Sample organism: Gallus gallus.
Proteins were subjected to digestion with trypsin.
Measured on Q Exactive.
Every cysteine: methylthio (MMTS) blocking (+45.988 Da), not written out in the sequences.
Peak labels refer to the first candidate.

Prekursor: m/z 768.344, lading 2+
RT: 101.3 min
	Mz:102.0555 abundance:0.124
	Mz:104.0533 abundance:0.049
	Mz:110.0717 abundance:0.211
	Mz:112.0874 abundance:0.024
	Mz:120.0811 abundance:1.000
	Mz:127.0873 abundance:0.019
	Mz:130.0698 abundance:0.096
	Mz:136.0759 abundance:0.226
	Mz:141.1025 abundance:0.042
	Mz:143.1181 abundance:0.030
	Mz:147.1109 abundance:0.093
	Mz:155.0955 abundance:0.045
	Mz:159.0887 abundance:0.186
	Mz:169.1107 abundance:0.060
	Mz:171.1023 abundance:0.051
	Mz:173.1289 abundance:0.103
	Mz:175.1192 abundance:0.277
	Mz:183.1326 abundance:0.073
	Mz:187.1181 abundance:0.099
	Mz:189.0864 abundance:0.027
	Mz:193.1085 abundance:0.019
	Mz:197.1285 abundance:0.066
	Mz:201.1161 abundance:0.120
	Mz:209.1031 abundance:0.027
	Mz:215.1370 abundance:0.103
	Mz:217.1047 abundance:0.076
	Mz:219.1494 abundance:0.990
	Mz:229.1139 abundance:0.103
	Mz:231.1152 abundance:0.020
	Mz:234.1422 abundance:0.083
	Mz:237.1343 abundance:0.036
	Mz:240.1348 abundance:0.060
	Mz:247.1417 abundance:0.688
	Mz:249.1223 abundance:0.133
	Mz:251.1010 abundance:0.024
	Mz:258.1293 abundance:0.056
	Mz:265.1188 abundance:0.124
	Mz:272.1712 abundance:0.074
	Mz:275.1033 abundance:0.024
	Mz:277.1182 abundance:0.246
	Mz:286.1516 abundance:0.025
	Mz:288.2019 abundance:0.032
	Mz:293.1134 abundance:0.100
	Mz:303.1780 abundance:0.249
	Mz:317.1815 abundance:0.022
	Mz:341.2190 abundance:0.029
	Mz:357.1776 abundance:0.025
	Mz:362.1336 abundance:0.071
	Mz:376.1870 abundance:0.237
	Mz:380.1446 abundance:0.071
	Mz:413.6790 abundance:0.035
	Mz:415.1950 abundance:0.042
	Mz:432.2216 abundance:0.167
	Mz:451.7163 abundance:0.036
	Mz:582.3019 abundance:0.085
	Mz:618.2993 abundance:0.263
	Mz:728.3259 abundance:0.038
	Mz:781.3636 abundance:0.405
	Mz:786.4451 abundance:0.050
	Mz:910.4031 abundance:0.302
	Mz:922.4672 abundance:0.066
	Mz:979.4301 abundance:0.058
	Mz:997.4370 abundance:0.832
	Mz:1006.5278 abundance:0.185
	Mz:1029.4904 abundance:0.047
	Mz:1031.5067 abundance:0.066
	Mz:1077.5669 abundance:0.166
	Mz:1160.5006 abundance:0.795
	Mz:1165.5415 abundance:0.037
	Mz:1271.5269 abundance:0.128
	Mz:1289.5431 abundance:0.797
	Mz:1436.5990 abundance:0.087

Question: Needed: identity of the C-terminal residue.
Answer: That is arginine (R).

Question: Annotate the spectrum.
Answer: 175.12 = y1 +R; 303.18 = y3 +GA; 432.22 = y4 +E; 618.30 = y5 +W; 781.36 = y6 +Y; 910.40 = y7 +E; 997.44 = y8 +S; 1160.50 = y9 +Y; 1289.54 = y10 +E; 1436.60 = y11 +F; 247.14 = b2 +VF; 376.19 = b3 +E; 286.15 = y3-NH3; 415.20 = y4-NH3; 979.43 = y8-H2O; 1271.53 = y10-H2O; 219.15 = a2; 249.12 = internal-FE-CO; 251.10 = internal-YS; 265.12 = internal-EY-CO; 275.10 = internal-EY-H2O; 277.12 = internal-FE; 293.11 = internal-EY; 362.13 = internal-EYS-H2O; 380.14 = internal-EYS; 102.06 = imm(E); 112.09 = imm(R-NH3); 120.08 = imm(F); 136.08 = imm(Y)

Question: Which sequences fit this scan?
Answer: VFEYSEYWEGAR
Conf.: 0.99